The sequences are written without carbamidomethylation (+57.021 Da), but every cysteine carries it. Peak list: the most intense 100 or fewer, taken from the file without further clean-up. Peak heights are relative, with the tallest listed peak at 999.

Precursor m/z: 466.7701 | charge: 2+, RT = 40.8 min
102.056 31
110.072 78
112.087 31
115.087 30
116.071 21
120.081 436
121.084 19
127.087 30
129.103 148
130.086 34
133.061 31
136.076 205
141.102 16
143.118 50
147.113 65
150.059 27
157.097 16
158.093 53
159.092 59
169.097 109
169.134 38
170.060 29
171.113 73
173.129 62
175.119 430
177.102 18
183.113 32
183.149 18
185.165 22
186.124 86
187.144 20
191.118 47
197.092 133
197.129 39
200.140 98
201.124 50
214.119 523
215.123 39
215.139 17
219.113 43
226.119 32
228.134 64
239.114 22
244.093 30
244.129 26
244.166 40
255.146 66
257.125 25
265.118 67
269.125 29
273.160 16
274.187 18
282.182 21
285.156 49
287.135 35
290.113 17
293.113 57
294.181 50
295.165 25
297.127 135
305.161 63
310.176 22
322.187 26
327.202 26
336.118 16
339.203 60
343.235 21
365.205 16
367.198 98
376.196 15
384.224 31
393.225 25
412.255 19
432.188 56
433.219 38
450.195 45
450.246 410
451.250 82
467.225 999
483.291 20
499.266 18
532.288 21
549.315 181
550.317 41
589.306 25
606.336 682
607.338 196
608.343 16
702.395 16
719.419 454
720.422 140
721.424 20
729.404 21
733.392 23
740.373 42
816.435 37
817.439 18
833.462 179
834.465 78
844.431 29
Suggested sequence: VNLGVGAFR 0.99
Molecular formula: C42H69N13O11 | Precursor mass error: +1.8 ppm | Precursor neutral mass: 931.526 Da | Order not fixed by the main ion series: none
Ion assignments:
175.12 y1 +R
322.19 y2 +F
393.23 y3 +A
450.25 y4 +G
549.32 y5 +V
606.34 y6 +G
719.42 y7 +L
833.46 y8 +N
214.12 b2 +VN
327.20 b3 +L
384.22 b4 +G
483.29 b5 +V
158.09 y1-NH3
305.16 y2-NH3
376.20 y3-NH3
433.22 y4-NH3
532.29 y5-NH3
589.31 y6-NH3
702.40 y7-NH3
816.44 y8-NH3
197.09 b2-NH3
310.18 b3-NH3
367.20 b4-NH3
186.12 a2
129.10 int. GV-CO
143.12 int. LG-CO
157.10 int. GV
171.11 int. LG
191.12 int. AF-CO
200.14 int. NL-CO
219.11 int. AF
228.13 int. NL
285.16 int. NLG
112.09 imm(R-NH3)
120.08 imm(F)
121.08 imm(F) M+1
215.12 b2 M+1
451.25 y4 M+1
550.32 y5 M+1
607.34 y6 M+1
608.34 y6 M+2
720.42 y7 M+1
721.42 y7 M+2
817.44 y8-NH3 M+1
834.47 y8 M+1

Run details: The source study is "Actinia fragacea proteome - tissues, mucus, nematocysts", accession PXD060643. Derived from Actinia fragacea. The sample: extract: SDT buffer protein extract, trypsin digest. The proteins underwent trypsin digestion. The mass spectrometer used was Q Exactive HF, with HCD as the fragmentation method.